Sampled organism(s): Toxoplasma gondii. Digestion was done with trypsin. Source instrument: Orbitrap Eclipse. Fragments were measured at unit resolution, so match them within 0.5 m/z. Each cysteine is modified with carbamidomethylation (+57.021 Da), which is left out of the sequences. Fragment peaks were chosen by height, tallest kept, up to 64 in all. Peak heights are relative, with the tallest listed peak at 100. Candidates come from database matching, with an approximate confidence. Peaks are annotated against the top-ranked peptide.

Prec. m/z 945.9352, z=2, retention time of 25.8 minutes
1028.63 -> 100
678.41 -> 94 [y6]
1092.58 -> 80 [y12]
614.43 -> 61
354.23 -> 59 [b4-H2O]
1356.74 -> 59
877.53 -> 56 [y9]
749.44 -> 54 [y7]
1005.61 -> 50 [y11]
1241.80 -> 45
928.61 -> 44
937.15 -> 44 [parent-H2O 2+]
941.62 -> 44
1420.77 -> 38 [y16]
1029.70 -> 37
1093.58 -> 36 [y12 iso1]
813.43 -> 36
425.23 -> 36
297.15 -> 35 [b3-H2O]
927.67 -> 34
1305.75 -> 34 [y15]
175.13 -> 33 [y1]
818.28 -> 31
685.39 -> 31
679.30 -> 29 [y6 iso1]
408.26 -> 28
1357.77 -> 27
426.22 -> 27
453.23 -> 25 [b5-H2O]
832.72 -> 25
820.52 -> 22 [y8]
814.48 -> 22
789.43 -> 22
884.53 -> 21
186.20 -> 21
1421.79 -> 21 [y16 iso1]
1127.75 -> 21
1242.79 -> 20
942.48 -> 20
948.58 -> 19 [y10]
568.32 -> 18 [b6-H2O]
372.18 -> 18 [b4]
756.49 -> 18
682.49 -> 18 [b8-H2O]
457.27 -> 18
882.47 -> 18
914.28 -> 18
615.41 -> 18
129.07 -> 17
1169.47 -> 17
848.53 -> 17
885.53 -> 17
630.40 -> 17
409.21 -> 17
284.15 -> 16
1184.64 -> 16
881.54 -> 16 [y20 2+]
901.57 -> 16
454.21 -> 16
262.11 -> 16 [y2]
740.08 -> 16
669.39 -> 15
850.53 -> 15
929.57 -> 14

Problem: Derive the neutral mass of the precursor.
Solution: 1889.856 Da. Working: subtract the proton mass 1.00728 from the m/z, then multiply by 2.

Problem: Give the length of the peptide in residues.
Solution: Number of residues: 21.

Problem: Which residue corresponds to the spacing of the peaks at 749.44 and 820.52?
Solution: Difference 71.08, in line with alanine (A) (residue mass 71.04).

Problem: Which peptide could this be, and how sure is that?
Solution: EGQGVDGGVSGAGAAPTAM(ox)SR, 99%

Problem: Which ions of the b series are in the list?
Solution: b4.

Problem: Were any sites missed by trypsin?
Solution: It has none.

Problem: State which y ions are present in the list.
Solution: y1, y2, y6, y7, y8, y9, y10, y11, y12, y15, y16 and y20.